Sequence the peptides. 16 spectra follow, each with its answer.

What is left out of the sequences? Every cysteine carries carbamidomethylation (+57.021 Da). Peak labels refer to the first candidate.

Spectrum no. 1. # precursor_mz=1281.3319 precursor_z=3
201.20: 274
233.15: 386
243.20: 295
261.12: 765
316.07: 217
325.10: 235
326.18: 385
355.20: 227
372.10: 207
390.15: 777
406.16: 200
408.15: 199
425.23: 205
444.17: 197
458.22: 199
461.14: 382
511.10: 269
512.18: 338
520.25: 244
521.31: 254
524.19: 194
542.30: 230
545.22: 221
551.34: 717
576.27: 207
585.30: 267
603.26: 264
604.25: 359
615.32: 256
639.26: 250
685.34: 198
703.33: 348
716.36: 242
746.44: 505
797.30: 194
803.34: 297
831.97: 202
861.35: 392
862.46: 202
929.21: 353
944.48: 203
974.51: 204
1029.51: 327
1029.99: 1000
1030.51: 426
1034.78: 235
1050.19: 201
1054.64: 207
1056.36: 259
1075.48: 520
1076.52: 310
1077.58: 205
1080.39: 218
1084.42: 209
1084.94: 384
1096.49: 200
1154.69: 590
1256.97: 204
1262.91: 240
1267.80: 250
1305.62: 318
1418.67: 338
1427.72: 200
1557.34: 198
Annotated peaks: 406.16 [y4] | 520.25 [y5] | 746.44 [y7] | 861.35 [y8] | 974.51 [y9] | 1075.48 [y10] | 1418.67 [y13] | 1029.99 [y19²⁺] | 261.12 [b2] | 390.15 [b3] | 603.26 [b5] | 615.32 [y6-H2O] | 372.10 [b3-H2O] | 585.30 [b5-H2O] | 1427.72 [b13-NH3] | 233.15 [a2] | 703.33 [a6] | 862.46 [y8 iso1] | 1076.52 [y10 iso1]
Shortlist:
- M(+15.99)LEVNQAESIILSLVQPLDADKDVETIDLLNSSGR, probability 90%
Formula: C164H277N43O60S
Theoretical neutral mass: 3840.9667 Da
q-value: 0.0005
Protein match: Molybdopterin molybdenumtransferase (Tery_0767, Q117Y0)
Taxon: Trichodesmium erythraeum

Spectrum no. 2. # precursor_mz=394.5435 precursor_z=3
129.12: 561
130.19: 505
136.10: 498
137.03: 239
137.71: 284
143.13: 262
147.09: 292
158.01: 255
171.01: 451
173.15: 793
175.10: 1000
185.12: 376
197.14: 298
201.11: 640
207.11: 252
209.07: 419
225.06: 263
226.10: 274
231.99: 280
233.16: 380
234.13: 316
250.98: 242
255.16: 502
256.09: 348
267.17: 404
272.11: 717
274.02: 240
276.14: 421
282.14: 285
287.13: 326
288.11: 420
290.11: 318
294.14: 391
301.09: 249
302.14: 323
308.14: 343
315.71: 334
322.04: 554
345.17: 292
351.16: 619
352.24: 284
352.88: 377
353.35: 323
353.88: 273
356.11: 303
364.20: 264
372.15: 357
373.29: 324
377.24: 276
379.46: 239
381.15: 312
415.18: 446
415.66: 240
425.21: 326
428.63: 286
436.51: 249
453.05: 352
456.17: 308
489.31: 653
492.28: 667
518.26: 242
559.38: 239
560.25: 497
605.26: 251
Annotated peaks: 175.10 [y1] | 272.11 [y2] | 492.28 [y4] | 605.26 [y5] | 201.11 [b2] | 288.11 [b3] | 456.17 [b9²⁺] | 173.15 [a2] | 136.10 [imm Y]
Shortlist:
- SISTSTLGYPR, probability 99%
Formula: C51H84N14O18
Theoretical neutral mass: 1180.6088 Da
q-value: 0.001
Protein match: 5-methyltetrahydropteroyltriglutamate--homocysteine methyltransferase (metE, Q117R7)
Taxon: Trichodesmium erythraeum

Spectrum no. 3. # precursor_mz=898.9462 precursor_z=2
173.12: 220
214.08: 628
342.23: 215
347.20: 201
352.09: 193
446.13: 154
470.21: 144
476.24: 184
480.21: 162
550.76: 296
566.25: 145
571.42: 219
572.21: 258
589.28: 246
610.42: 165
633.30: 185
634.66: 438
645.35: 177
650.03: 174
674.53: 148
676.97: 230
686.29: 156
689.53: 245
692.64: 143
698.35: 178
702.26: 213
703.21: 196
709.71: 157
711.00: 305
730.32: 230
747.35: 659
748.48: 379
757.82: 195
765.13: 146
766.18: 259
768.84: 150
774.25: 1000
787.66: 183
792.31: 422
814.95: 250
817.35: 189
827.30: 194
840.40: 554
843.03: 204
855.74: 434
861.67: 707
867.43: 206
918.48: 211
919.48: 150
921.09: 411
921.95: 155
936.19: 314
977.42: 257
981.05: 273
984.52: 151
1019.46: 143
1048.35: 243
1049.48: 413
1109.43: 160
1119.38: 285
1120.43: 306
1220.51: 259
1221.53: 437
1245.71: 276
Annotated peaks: 347.20 [y3] | 817.35 [y7] | 918.48 [y8] | 1019.46 [y9] | 1109.43 [b9] | 476.24 [a4] | 919.48 [y8 iso1]
Shortlist:
- KVEFNCTTENVQSIK, probability 85%
Formula: C76H125N21O27S
Theoretical neutral mass: 1795.8774 Da
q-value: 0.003
Protein match: Photosystem I assembly protein Ycf4 (ycf4, Q118V7)
Taxon: Trichodesmium erythraeum

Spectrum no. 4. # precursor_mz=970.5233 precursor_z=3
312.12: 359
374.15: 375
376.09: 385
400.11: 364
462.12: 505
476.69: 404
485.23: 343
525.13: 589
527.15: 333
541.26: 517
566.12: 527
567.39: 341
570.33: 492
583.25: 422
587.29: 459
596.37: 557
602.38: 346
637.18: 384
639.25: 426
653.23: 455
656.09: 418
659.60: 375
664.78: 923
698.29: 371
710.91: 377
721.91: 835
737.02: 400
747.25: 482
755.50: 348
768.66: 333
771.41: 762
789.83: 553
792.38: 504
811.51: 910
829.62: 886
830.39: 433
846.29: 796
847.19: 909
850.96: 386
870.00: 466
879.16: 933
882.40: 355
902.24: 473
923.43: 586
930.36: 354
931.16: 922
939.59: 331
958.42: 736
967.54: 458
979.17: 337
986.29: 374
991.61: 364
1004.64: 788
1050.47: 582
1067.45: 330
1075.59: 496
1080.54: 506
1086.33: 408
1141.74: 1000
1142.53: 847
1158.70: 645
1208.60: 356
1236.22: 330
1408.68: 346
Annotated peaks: 602.38 [y5] | 1141.74 [y10] | 570.33 [b5] | 1080.54 [b10] | 1208.60 [b11] | 1408.68 [b13] | 755.50 [b14²⁺]
Shortlist:
- TRPTNSPLVNQVTTTGTPTLVEDVQIK, probability 90%
Formula: C125H213N35O44
Theoretical neutral mass: 2908.5506 Da
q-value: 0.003
Protein match: N-acetylmuramoyl-L-alanine amidase (Tery_0339, Q119L2)
Taxon: Trichodesmium erythraeum

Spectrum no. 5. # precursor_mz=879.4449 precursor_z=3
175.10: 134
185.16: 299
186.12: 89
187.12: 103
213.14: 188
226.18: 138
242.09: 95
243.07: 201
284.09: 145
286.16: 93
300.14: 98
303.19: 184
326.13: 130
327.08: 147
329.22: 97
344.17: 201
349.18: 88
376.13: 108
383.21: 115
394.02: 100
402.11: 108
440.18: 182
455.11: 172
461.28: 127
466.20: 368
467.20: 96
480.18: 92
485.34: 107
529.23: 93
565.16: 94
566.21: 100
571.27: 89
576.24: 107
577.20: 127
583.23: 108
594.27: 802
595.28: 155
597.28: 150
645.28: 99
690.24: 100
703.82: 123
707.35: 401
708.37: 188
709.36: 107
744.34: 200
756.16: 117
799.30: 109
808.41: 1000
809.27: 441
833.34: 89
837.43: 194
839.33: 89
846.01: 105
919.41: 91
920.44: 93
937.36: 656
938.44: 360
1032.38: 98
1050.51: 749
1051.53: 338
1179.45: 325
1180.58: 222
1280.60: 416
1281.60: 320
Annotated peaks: 175.10 [y1] | 303.19 [y2] | 466.20 [y3] | 594.27 [y4] | 707.35 [y5] | 808.41 [y6] | 937.36 [y7] | 1050.51 [y8] | 1179.45 [y9] | 1280.60 [y10] | 213.14 [b2] | 300.14 [b3] | 529.23 [b5] | 744.34 [b7] | 286.16 [y2-NH3] | 576.24 [y4-H2O] | 577.20 [y4-NH3] | 919.41 [y7-H2O] | 920.44 [y7-NH3] | 383.21 [b4-H2O] | 839.33 [b8-H2O] | 185.16 [a2] | 467.20 [y3 iso1] | 595.28 [y4 iso1] | 708.37 [y5 iso1] | 809.27 [y6 iso1] | 938.44 [y7 iso1] | 1051.53 [y8 iso1] | 1180.58 [y9 iso1] | 1281.60 [y10 iso1]
Shortlist:
- LVSTQSQLEQNQTELETIQYQR, probability 99%
Formula: C111H182N32O42
Theoretical neutral mass: 2635.3089 Da
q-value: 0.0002
Protein match: Methyltransferase FkbM family (Tery_2946, Q110G4)
Taxon: Trichodesmium erythraeum

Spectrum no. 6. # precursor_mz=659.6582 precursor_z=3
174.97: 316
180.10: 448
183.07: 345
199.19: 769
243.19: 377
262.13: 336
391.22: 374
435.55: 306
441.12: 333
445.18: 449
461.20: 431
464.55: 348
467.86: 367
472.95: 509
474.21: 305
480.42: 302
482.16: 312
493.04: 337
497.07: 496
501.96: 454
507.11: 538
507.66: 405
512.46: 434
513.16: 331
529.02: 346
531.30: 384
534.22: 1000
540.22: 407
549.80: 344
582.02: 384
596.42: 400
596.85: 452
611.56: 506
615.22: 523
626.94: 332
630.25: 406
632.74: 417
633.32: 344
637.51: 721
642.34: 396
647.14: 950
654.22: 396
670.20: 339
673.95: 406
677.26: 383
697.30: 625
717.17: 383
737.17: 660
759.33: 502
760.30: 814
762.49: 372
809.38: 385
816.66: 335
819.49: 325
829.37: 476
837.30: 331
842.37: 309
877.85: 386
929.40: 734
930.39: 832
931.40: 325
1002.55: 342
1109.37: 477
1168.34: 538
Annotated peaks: 174.97 [y1] | 630.25 [y5] | 759.33 [y6] | 929.40 [y8] | 534.22 [y9²⁺] | 697.30 [b6] | 837.30 [b15²⁺]
Shortlist:
- HLM(+15.99)NNAITHGIETPQER, probability 99%
Formula: C82H133N27O28S
Theoretical neutral mass: 1975.9534 Da
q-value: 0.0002
Protein match: histidine kinase (Tery_3244, Q10ZG5)
Taxon: Trichodesmium erythraeum

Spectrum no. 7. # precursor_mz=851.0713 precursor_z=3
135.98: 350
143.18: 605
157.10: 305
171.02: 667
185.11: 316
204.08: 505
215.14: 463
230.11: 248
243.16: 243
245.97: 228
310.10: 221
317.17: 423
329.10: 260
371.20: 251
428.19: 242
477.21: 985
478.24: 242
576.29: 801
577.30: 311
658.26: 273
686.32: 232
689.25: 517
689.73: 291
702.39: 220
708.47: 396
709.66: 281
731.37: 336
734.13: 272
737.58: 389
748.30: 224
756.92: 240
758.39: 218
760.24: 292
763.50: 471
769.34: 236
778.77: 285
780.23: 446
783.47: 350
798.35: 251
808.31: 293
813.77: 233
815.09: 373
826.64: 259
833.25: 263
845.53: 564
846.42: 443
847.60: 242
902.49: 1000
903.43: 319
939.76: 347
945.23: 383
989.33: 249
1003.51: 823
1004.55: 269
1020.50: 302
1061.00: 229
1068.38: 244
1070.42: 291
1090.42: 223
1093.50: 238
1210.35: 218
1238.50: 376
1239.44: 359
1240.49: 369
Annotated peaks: 204.08 [y2] | 317.17 [y3] | 477.21 [y4] | 576.29 [y5] | 689.25 [y6] | 845.53 [y8] | 902.49 [y9] | 1003.51 [y10] | 1070.42 [y20²⁺] | 756.92 [y21³⁺] | 1240.49 [y23²⁺] | 171.02 [b2] | 371.20 [b8²⁺] | 1238.50 [b12] | 1061.00 [y20-H2O²⁺] | 135.98 [imm Y] | 478.24 [y4 iso1] | 577.30 [y5 iso1] | 903.43 [y9 iso1] | 1004.55 [y10 iso1] | 1239.44 [b12 iso1]
Shortlist:
- AVIEGVGDHACEYM(+15.99)TGGVIVCLGK, probability 99%
Formula: C108H175N29O36S3
Theoretical neutral mass: 2550.1917 Da
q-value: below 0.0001
Protein match: glutamate synthase (ferredoxin) (Tery_0466, Q119A1)
Taxon: Trichodesmium erythraeum

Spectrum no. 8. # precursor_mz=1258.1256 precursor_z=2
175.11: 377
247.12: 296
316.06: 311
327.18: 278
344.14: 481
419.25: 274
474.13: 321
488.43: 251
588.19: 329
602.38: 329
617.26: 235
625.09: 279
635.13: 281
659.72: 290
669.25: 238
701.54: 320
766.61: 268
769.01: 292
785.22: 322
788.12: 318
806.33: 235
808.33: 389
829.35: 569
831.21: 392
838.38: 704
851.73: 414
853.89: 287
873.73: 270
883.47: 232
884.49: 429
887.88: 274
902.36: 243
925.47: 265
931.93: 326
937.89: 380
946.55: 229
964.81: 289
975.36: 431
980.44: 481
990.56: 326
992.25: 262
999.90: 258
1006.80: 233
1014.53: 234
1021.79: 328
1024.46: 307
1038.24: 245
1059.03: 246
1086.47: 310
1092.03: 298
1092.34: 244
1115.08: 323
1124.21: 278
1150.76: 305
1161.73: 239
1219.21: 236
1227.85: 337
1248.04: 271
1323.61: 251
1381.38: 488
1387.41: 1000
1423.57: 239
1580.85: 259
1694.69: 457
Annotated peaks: 175.11 [y1] | 602.38 [y5] | 701.54 [y6] | 838.38 [y7] | 1694.69 [y15] | 316.06 [b3] | 1161.73 [y10-H2O] | 975.36 [b10-H2O]
Shortlist:
- SEVFSTAVDGQTNVEIHVLQGER, probability 90%
Formula: C107H171N31O39
Theoretical neutral mass: 2514.2350 Da
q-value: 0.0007
Protein match: Chaperone protein DnaK (dnaK, Q116E2)
Taxon: Trichodesmium erythraeum

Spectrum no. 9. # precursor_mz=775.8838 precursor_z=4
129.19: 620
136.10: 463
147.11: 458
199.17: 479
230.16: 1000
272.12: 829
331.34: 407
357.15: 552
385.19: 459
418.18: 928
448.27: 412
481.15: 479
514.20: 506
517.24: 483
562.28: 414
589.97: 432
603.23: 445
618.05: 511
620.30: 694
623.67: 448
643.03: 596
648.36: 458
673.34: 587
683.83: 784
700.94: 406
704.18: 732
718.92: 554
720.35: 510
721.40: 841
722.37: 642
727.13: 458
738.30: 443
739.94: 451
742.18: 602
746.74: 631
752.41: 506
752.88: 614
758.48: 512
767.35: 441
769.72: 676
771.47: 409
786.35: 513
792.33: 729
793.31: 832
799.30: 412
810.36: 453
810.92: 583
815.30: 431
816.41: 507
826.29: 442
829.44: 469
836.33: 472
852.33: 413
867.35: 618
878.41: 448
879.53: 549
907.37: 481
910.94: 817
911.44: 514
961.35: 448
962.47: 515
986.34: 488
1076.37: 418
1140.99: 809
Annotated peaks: 147.11 [y1] | 331.34 [y3] | 815.30 [y7] | 272.12 [b3] | 385.19 [b4] | 816.41 [b8] | 799.30 [b16²⁺] | 129.19 [a2 or y1-H2O] | 771.47 [prec-H2O⁴⁺]
Shortlist:
- GVDIINFGAGDPDQPTPNHIVQAM(+15.99)HEAIK, probability 90%
Formula: C135H210N38O44S
Theoretical neutral mass: 3099.5084 Da
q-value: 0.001
Protein match: Aminotransferase (Tery_0487, Q118Y1)
Taxon: Trichodesmium erythraeum

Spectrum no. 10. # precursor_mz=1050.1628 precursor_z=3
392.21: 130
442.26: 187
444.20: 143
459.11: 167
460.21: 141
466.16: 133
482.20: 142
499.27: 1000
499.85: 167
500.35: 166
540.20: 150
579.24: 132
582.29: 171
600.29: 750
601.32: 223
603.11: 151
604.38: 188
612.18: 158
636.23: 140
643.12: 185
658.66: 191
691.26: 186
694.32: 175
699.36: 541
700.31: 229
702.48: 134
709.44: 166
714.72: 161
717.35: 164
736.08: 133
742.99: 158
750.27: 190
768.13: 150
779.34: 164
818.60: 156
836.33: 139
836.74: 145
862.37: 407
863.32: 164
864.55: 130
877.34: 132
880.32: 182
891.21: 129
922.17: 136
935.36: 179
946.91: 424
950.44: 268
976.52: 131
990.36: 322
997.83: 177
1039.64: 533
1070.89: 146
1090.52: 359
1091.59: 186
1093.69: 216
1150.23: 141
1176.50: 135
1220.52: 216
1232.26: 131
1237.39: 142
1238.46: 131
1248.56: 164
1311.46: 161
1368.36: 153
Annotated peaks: 499.27 [y4] | 600.29 [y5] | 699.36 [y6] | 862.37 [y7] | 976.52 [y8] | 1090.52 [y9] | 459.11 [b4] | 482.20 [y4-NH3] | 582.29 [y5-H2O] | 1220.52 [y10-NH3] | 880.32 [a8] | 601.32 [y5 iso1] | 700.31 [y6 iso1] | 863.32 [y7 iso1] | 1091.59 [y9 iso1]
Shortlist:
- TDKNYATNNNGPAVNSSYFNNYVTPVQR, probability 90%
Formula: C136H202N40O47
Theoretical neutral mass: 3147.4646 Da
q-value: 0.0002
Protein match: Uncharacterized protein (Tery_4120, Q10X96)
Taxon: Trichodesmium erythraeum

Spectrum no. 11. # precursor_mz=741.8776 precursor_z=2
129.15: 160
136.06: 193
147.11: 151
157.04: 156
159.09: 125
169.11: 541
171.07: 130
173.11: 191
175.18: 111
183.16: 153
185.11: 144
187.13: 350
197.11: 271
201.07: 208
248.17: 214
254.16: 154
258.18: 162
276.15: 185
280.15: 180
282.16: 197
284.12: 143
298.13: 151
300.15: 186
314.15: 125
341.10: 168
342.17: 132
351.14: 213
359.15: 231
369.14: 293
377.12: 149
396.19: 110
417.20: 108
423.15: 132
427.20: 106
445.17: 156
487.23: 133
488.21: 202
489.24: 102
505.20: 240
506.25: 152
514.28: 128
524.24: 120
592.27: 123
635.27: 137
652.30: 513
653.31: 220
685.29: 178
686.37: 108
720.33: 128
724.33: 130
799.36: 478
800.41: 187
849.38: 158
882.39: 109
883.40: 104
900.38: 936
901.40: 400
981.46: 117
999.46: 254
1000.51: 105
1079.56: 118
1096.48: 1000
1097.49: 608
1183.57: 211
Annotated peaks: 147.11 [y1] | 248.17 [y2] | 377.12 [y3] | 505.20 [y4] | 652.30 [y5] | 799.36 [y6] | 900.38 [y7] | 999.46 [y8] | 1096.48 [y9] | 1183.57 [y10] | 592.27 [y10²⁺] | 187.13 [b2] | 300.15 [b3] | 129.15 [y1-H2O] | 487.23 [y4-H2O] | 488.21 [y4-NH3] | 635.27 [y5-NH3] | 882.39 [y7-H2O] | 981.46 [y8-H2O] | 1079.56 [y9-NH3] | 169.11 [b2-H2O] | 282.16 [b3-H2O] | 369.14 [b4-H2O] | 159.09 [a2] | 359.15 [a4 or y3-H2O] | 653.31 [y5 iso1] | 800.41 [y6 iso1] | 901.40 [y7 iso1] | 1000.51 [y8 iso1] | 1097.49 [y9 iso1]
Shortlist:
- EGLSPVTFFQETK, probability 99%
Formula: C68H103N15O22
Theoretical neutral mass: 1481.7402 Da
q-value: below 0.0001
Protein match: Protein translocase subunit SecE (secE, Q119S4)
Taxon: Trichodesmium erythraeum

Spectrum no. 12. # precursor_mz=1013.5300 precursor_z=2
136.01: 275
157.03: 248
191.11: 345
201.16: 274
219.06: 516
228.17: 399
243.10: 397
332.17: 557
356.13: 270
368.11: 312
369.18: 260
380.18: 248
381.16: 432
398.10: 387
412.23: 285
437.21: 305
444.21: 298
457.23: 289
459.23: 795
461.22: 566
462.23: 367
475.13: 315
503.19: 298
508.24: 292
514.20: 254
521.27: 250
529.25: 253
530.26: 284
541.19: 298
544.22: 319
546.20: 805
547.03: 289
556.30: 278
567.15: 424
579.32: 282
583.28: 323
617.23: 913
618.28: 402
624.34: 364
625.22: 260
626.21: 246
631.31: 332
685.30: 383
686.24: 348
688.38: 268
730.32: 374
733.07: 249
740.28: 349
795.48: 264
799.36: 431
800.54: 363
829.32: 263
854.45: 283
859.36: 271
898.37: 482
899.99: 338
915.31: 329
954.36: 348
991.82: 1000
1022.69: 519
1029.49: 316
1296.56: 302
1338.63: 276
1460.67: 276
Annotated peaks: 624.34 [y5] | 954.36 [y8] | 1338.63 [y12] | 219.06 [b2] | 332.17 [b3] | 688.38 [b6] | 201.16 [b2-H2O] | 556.30 [b5-H2O] | 829.32 [b8-NH3] | 191.11 [a2] | 444.21 [y4-NH3 or b4-NH3] | 461.22 [y4 or b4] | 136.01 [imm Y]
Shortlist:
- FALEINGTLLTNDYNLSK, probability 90%
Formula: C91H144N22O30
Theoretical neutral mass: 2025.0419 Da
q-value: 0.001
Protein match: PilT protein-like (Tery_1195, Q116M2)
Taxon: Trichodesmium erythraeum

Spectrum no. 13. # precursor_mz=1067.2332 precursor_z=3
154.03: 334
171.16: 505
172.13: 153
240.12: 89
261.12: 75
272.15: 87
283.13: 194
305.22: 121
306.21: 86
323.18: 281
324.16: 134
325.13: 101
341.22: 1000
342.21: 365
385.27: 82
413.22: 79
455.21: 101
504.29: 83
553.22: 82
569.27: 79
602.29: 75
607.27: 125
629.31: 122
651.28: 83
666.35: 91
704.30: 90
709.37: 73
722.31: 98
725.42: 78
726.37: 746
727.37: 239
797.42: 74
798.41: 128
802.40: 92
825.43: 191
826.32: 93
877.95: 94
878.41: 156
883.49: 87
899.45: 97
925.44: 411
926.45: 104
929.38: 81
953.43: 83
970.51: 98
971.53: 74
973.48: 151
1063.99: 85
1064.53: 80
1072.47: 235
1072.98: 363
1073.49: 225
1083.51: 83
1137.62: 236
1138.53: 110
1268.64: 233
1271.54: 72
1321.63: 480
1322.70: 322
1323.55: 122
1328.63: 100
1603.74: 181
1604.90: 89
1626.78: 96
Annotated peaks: 272.15 [y2] | 385.27 [y3] | 629.31 [y5] | 726.37 [y6] | 825.43 [y7] | 413.22 [y7²⁺] | 1137.62 [y10] | 569.27 [y10²⁺] | 1321.63 [y12] | 725.42 [y13²⁺] | 1603.74 [y15] | 802.40 [y15²⁺] | 709.37 [y6-NH3] | 607.27 [b6-H2O] | 878.41 [b9-H2O] | 925.44 [a10] | 953.43 [b10 or y8] | 727.37 [y6 iso1] | 826.32 [y7 iso1] | 1138.53 [y10 iso1] | 1322.70 [y12 iso1] | 1604.90 [y15 iso1]
Shortlist:
- VLLPDSGLTGDGFPNLPGQPSPSQVPPFLPR, probability 90%
Formula: C147H227N37O43
Theoretical neutral mass: 3198.6713 Da
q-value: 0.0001
Protein match: Type II and III secretion system protein (Tery_1609, Q115D6)
Taxon: Trichodesmium erythraeum

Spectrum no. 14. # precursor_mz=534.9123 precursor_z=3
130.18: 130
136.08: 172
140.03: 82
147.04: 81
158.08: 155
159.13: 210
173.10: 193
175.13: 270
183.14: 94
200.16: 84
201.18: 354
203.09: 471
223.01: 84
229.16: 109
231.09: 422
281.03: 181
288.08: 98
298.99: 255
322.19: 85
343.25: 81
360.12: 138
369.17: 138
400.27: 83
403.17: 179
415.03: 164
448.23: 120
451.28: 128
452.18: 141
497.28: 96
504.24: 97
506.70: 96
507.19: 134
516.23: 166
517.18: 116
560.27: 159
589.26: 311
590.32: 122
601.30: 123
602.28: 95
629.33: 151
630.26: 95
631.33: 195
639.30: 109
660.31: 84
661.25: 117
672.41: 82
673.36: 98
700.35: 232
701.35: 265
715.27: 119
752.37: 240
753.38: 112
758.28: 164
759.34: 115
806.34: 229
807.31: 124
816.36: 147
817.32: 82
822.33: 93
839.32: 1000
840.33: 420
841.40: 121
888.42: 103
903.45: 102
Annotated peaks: 175.13 [y1] | 448.23 [y3] | 758.28 [y13²⁺] | 560.27 [b6] | 806.34 [y6-NH3] | 136.08 [imm Y] | 159.13 [imm W] | 807.31 [y6-NH3 iso1]
Shortlist:
- SVSTNAYGVEM(+15.99)SWR, probability 90%
Formula: C68H103N19O24S
Theoretical neutral mass: 1601.7144 Da
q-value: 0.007
Protein match: Carbohydrate-selective porin OprB (Tery_1234, Q116J0)
Taxon: Trichodesmium erythraeum

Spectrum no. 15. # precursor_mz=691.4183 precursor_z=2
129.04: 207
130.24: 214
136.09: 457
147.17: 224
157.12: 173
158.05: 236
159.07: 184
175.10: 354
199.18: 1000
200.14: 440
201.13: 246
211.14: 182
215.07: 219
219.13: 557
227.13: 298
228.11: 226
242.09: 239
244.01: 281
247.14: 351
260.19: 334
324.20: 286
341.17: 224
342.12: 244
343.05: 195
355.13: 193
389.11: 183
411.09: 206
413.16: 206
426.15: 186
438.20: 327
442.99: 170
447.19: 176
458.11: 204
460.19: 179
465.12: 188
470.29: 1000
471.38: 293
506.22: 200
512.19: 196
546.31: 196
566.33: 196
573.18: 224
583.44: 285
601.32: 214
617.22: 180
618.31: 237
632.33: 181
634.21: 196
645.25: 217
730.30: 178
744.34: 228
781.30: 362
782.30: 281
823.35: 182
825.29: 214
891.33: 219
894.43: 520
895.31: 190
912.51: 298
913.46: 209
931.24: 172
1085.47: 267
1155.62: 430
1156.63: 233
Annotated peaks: 147.17 [y1] | 260.19 [y2] | 470.29 [y4] | 583.44 [y5] | 1155.62 [y10] | 227.13 [b2] | 341.17 [b3] | 129.04 [y1-H2O] | 242.09 [y2-H2O] | 566.33 [y5-NH3] | 324.20 [b3-NH3] | 781.30 [b7-H2O] | 894.43 [b8-H2O] | 199.18 [a2] | 912.51 [y8 or b8] | 471.38 [y4 iso1] | 895.31 [b8-H2O iso1] | 1156.63 [y10 iso1]
Shortlist:
- IINESEILPIIK, probability 99%
Formula: C64H112N14O19
Theoretical neutral mass: 1380.8228 Da
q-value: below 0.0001
Protein match: Capsular polysaccharide biosynthesis protein-like (Tery_3136, Q10ZQ8)
Taxon: Trichodesmium erythraeum

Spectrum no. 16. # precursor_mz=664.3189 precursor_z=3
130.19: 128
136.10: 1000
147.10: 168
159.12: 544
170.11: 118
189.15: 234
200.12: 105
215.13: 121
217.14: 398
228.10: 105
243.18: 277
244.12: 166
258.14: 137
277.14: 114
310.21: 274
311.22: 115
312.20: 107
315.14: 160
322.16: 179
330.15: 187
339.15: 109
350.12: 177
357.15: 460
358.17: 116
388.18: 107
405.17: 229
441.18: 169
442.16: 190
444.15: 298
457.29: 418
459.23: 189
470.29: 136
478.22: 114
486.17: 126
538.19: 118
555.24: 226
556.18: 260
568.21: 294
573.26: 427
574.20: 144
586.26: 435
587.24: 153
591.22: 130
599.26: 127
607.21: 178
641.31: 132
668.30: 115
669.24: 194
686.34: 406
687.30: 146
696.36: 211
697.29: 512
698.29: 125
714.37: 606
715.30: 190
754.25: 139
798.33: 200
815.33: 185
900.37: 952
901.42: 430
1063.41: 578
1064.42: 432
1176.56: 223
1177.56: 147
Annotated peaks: 147.10 [y1] | 310.21 [y2] | 457.29 [y3] | 586.26 [y4] | 714.37 [y5] | 900.37 [y6] | 1063.41 [y7] | 1176.56 [y8] | 217.14 [b2] | 330.15 [b3] | 459.23 [b4] | 573.26 [b5] | 686.34 [b6] | 815.33 [b7] | 696.36 [y5-H2O] | 697.29 [y5-NH3] | 441.18 [b4-H2O] | 555.24 [b5-H2O] | 556.18 [b5-NH3] | 668.30 [b6-H2O] | 189.15 [a2] | 136.10 [imm Y] | 159.12 [imm W] | 574.20 [b5 iso1] | 587.24 [y4 iso1] | 687.30 [b6 iso1] | 698.29 [y5-NH3 iso1] | 715.30 [y5 iso1] | 901.42 [y6 iso1] | 1064.42 [y7 iso1] | 1177.56 [y8 iso1]
Shortlist:
- SEIENIEIYWQEFYK, probability 99%
Formula: C94H131N19O29
Theoretical neutral mass: 1989.9360 Da
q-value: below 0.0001
Protein match: 5-methyltetrahydropteroyltriglutamate--homocysteine methyltransferase (metE, Q117R7)
Taxon: Trichodesmium erythraeum

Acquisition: Sample: Trichodesmium erythraeum IMS101. The protease used was trypsin. Spectra from Orbitrap Fusion. Fragment m/z values are accurate only to about 0.5.